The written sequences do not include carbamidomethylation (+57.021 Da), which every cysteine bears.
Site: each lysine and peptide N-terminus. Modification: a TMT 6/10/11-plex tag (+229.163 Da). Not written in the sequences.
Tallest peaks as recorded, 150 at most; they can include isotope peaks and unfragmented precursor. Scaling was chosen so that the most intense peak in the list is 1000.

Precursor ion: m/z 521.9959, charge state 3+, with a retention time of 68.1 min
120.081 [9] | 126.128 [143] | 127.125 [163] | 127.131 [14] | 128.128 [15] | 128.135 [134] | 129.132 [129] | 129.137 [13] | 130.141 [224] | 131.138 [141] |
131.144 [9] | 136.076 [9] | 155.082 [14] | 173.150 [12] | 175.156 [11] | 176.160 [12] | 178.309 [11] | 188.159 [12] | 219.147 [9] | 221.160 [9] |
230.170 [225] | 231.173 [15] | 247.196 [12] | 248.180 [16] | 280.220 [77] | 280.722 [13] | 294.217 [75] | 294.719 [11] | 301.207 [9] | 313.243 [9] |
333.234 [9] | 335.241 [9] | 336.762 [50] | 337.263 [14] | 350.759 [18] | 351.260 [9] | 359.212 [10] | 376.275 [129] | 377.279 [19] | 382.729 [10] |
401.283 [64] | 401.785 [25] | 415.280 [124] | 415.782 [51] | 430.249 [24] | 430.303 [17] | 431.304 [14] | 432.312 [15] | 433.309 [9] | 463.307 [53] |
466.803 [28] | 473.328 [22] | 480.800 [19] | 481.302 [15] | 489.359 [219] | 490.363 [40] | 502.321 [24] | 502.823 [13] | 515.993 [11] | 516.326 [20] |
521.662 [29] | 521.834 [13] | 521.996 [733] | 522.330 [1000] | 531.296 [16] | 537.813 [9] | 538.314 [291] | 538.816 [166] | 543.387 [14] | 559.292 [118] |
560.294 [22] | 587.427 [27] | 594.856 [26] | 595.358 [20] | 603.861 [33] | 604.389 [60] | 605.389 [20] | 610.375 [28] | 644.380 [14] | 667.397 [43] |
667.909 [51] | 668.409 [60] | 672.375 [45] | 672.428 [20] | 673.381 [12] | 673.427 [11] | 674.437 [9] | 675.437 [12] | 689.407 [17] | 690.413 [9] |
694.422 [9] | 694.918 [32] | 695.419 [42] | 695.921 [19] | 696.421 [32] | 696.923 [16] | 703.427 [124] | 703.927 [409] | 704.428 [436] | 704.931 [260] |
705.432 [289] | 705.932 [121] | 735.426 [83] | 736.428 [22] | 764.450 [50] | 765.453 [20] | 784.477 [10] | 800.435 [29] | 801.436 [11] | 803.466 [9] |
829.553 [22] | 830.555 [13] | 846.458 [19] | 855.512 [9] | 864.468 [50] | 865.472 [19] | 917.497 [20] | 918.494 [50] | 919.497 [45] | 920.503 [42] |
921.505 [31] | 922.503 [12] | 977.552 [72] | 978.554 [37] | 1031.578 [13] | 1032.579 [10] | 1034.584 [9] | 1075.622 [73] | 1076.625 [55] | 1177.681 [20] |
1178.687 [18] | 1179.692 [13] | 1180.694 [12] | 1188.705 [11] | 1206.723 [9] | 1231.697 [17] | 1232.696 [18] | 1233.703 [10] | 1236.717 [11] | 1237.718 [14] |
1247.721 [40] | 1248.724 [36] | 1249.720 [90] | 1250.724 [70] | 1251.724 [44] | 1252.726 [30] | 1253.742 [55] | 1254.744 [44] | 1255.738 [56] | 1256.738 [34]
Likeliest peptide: KLEMDLK
Reliability: 0.99
PTMs: only the fixed ones; Molecular formula: C62[13C]12H129N12[15N]3O18S; Calculated monoisotopic mass: 1562.9674 Da; Precursor error: -1.0 ppm; Intensity explained: 54%; Bonds covered: 6 of 6; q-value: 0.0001; Protein match: Myosin-9 (Myh9, Q8VDD5); Position in protein: 1614-1620; Taxon: Mus musculus; Neutral mass: 1562.966 Da; Residues whose order the peaks leave open: none
Annotated peaks:
126.128 reporter ion
127.125 reporter ion
127.131 reporter ion
128.128 reporter ion
128.135 reporter ion
129.132 reporter ion
129.137 reporter ion
130.141 reporter ion
131.138 reporter ion
131.144 reporter ion
230.170 intact tag
231.173 intact tag isotope
294.217 b1++
294.719 b1++ isotope
350.759 b2++
351.260 b2++ isotope
359.212 y4-H2O++
376.275 y1
377.279 y1 isotope
415.280 b3++
415.782 b3++ isotope
480.800 b4++
481.302 b4++ isotope
489.359 y2
490.363 y2 isotope
515.993 parent-H2O+++
516.326 parent-H2O+++ isotope
521.996 parent+++
522.330 parent+++ isotope
538.314 b5++
538.816 b5++ isotope
587.427 b1
594.856 b6++
595.358 b6++ isotope
604.389 y3
605.389 y3 isotope
735.426 y4
736.428 y4 isotope
829.553 b3
830.555 b3 isotope
846.458 y5-H2O
864.468 y5
865.472 y5 isotope
977.552 y6
978.554 y6 isotope
1075.622 b5
1076.625 b5 isotope
1188.705 b6

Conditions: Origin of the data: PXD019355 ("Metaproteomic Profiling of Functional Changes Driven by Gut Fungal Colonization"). Sample: Mus musculus. Peptides were generated by digestion with trypsin. Tandem mass spectra were obtained on Orbitrap Fusion Lumos by means of HCD fragmentation.